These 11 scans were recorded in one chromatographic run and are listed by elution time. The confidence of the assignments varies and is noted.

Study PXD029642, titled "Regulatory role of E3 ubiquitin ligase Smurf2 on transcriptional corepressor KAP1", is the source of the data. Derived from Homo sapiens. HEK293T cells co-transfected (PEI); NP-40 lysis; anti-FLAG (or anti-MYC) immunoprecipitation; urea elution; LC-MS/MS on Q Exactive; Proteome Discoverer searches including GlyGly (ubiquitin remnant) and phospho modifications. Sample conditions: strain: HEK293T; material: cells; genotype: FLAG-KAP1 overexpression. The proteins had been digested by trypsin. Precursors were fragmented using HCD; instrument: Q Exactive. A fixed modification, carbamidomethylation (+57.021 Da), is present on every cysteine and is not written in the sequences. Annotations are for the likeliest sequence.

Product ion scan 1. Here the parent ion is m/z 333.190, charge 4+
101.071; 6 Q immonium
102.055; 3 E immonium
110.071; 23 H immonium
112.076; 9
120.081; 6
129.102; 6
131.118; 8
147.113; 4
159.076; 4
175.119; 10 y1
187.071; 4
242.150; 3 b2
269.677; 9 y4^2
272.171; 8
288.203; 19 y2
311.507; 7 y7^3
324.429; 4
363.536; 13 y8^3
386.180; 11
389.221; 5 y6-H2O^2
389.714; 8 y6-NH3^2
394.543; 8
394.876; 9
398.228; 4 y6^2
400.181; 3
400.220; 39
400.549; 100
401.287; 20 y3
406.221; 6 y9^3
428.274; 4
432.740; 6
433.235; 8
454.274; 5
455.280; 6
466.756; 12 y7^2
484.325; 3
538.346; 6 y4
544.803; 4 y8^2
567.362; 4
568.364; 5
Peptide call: IQK[Formyl]HQEHILR, probability 80%; or [Formyl]-IQKHQEHILR, probability 10%
Positional isomers that this scan does not fully resolve.
From protein: Transcription intermediary factor 1-beta (TRIM28, Q13263)

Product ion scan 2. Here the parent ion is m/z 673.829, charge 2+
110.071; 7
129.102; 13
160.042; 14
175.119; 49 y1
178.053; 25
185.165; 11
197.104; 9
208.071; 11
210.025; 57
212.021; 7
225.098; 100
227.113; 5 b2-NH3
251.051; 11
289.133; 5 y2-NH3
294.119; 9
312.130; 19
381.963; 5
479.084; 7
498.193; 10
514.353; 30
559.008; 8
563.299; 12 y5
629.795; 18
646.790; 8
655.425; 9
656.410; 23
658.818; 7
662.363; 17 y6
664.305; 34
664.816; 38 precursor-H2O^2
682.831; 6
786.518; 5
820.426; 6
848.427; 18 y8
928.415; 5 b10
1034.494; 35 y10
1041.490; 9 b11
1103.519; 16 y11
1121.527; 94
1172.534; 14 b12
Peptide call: SRS[Dehydrated]GEGEVSGLMR, probability 50%; or S[Dehydrated]RSGEGEVSGLMR, probability 30%; or SRSGE[Dehydrated]GEVSGLMR, probability 10%
Positional isomers that this scan does not fully resolve.
From protein: Transcription intermediary factor 1-beta (TRIM28, Q13263)

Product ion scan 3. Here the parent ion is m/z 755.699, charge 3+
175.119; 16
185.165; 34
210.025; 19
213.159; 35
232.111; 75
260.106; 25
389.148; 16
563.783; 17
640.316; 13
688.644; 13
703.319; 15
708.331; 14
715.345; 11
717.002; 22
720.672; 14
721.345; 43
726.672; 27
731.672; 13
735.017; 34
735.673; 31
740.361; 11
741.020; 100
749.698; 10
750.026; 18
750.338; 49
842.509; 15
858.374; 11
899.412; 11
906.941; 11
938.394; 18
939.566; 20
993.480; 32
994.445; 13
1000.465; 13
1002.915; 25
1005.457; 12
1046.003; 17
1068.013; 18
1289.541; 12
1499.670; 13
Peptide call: unassigned

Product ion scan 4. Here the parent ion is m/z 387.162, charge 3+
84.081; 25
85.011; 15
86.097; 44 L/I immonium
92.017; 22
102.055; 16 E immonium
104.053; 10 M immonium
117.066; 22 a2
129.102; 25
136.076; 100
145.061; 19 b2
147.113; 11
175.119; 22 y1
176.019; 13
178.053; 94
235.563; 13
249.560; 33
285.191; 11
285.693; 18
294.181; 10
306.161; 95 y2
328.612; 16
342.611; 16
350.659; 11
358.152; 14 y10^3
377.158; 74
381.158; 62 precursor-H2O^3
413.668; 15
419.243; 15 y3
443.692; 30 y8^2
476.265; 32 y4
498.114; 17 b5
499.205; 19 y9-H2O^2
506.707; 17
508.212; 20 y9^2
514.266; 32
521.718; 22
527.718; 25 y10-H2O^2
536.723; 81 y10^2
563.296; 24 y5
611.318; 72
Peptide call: SGEGEVSGLMR, carrying a calcium ion in place of two protons (+37.947 Da) at an undetermined site, probability 90%
From protein: Transcription intermediary factor 1-beta (TRIM28, Q13263)

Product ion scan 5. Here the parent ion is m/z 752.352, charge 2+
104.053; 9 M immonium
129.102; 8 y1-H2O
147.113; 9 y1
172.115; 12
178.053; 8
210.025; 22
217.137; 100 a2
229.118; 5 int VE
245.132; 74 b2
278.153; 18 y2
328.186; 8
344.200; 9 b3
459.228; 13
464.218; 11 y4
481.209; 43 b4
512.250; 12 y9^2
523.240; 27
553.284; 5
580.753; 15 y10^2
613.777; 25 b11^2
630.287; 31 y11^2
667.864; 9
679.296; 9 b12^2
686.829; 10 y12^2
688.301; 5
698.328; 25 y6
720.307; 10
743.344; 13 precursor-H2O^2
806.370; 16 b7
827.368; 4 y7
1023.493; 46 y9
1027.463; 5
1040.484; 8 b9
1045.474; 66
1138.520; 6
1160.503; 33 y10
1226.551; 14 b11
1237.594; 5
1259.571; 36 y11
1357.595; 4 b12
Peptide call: MIVDPVEPHGEMK + a sodium ion in place of a proton (+21.982 Da) (site open), probability 90%
From protein: Transcription intermediary factor 1-beta (TRIM28, Q13263)

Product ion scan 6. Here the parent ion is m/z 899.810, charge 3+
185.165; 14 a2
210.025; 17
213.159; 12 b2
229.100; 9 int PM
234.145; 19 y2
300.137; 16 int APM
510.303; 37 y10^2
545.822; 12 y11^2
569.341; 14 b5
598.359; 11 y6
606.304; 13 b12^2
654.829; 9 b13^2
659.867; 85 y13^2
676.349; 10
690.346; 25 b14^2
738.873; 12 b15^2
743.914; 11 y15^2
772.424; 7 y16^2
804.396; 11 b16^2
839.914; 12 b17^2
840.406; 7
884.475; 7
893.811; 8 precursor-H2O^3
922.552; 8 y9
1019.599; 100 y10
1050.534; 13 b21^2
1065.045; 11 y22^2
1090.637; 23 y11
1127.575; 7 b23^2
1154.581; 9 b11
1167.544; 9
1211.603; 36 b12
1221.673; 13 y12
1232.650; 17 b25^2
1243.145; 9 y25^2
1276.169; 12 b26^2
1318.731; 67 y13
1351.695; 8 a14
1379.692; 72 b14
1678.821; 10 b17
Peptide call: IVAERPGTNS[Formyl]TGPAPMAPPRAPGPLSK, probability 30%; or IVAERPGTNST[Formyl]GPAPMAPPRAPGPLSK, probability 30%; or IVAERPGT[Formyl]NSTGPAPMAPPRAPGPLSK, probability 30%
Positional isomers that this scan does not fully resolve.
From protein: Transcription intermediary factor 1-beta (TRIM28, Q13263)

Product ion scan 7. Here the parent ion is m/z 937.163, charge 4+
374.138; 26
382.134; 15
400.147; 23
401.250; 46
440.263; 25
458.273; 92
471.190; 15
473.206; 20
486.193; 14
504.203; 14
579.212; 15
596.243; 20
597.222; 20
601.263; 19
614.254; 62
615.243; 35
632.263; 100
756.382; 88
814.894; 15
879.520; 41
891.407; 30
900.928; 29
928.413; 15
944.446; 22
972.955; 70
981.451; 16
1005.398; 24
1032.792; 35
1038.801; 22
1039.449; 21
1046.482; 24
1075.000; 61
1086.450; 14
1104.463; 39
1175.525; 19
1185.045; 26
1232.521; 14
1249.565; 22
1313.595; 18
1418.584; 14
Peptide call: unidentified

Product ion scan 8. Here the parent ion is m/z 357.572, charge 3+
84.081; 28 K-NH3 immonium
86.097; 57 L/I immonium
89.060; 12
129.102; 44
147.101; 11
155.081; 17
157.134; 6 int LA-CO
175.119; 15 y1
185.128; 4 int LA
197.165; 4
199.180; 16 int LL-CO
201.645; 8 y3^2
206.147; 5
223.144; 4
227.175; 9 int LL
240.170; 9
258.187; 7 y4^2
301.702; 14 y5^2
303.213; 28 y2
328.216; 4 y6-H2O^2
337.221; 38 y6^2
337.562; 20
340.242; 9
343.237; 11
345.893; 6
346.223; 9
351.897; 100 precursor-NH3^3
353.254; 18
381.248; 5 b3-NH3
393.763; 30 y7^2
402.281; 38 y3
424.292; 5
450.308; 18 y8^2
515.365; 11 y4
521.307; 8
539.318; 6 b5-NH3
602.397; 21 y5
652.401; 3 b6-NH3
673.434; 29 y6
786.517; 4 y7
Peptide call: [Carbamyl]-KLLASLVKR, probability 65%; or K[Carbamyl]LLASLVKR, probability 25%
Positional isomers that this scan does not fully resolve.
From protein: Transcription intermediary factor 1-beta (TRIM28, Q13263)

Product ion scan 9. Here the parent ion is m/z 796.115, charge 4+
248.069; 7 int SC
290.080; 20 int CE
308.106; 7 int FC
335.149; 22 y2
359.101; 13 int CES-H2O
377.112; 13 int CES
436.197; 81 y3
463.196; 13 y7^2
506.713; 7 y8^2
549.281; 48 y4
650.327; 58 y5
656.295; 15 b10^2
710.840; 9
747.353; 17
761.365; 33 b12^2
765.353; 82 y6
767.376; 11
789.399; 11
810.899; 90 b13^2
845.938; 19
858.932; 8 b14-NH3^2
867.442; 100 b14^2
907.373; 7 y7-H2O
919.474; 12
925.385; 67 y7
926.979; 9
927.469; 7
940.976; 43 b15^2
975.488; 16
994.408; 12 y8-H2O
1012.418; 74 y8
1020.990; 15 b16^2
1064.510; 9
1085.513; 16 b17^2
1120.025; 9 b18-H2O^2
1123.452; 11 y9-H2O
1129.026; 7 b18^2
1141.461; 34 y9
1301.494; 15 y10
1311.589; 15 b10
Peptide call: TVYCNVHK[Carbamyl]HEPLVLFCESCDTLTCR, probability 85%
Intensity explained: 89%
From protein: Transcription intermediary factor 1-beta (TRIM28, Q13263)

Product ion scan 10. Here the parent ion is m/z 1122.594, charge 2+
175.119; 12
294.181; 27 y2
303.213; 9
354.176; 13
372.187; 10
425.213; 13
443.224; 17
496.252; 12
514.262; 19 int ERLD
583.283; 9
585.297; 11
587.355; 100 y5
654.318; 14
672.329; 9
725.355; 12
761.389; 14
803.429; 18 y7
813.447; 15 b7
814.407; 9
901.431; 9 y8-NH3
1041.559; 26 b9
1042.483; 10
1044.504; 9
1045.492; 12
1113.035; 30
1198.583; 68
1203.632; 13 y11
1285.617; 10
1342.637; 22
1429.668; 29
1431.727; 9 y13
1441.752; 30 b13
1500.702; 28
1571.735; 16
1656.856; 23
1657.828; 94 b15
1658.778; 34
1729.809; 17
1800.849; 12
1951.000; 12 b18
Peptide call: VSLERLDLDLTADSQ[Deamidated]PPVFK, probability 90%
Intensity explained: 43%
From protein: Transcription intermediary factor 1-beta (TRIM28, Q13263)

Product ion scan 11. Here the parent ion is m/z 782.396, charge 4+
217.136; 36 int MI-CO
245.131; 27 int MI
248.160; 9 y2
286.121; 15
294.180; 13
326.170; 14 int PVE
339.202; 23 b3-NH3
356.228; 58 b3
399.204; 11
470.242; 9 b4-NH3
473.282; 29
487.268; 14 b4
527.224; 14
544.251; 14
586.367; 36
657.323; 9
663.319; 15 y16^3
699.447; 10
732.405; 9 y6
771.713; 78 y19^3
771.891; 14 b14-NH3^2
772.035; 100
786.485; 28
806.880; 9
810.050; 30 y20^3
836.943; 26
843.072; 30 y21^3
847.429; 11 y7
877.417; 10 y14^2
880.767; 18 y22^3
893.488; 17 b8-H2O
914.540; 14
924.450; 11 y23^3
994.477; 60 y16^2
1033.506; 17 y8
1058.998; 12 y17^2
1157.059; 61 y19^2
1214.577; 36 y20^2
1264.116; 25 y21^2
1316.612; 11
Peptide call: ALK[Carbamyl]MIVDPVEPHGEMKFQWDLNAWTK, probability 35%